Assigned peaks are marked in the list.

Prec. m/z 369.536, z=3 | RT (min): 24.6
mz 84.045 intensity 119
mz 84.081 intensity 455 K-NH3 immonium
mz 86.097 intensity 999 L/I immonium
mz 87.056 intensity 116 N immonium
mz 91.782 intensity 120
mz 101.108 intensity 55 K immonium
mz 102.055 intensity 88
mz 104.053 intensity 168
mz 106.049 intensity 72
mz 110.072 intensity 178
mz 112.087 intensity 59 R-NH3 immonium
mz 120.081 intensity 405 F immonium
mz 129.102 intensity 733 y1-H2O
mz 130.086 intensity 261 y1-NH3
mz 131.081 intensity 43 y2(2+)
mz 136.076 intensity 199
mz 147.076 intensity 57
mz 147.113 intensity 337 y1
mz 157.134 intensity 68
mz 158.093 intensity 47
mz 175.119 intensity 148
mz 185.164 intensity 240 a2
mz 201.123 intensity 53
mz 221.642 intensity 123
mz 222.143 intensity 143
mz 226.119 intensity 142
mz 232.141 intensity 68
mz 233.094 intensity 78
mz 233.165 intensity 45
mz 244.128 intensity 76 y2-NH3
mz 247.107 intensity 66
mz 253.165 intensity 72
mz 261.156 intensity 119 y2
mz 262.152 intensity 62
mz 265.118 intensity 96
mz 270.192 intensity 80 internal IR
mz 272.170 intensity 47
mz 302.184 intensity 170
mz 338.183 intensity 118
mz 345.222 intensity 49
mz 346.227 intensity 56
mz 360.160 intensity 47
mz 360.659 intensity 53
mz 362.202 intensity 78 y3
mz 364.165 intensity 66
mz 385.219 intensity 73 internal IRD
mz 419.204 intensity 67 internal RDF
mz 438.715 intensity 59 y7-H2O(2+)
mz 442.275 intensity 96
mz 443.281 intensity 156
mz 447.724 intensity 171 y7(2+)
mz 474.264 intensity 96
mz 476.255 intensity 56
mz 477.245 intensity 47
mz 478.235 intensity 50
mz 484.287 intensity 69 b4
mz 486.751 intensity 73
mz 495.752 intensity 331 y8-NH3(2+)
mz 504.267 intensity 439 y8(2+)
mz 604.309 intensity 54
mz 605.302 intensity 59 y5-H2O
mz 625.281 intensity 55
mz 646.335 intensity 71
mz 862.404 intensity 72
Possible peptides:
#1 VIRDFNTNK (99%)
Mods: none
Monoisotopic mass: 1105.5880 Da
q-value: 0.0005
Observed mass: 1105.586 Da

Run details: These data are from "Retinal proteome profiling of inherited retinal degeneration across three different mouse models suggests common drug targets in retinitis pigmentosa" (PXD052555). Organism of origin: Mus musculus. Recorded for this sample: material: retina; genotype: Pde6b rd10 homozygous; health: retinitis pigmentosa model; time: postnatal day 38; setting: dark rearing to postnatal day 28, then cyclic light rearing for 9 days; sex: male. Digest: trypsin. Fragmentation was carried out by HCD, with Q Exactive as the instrument.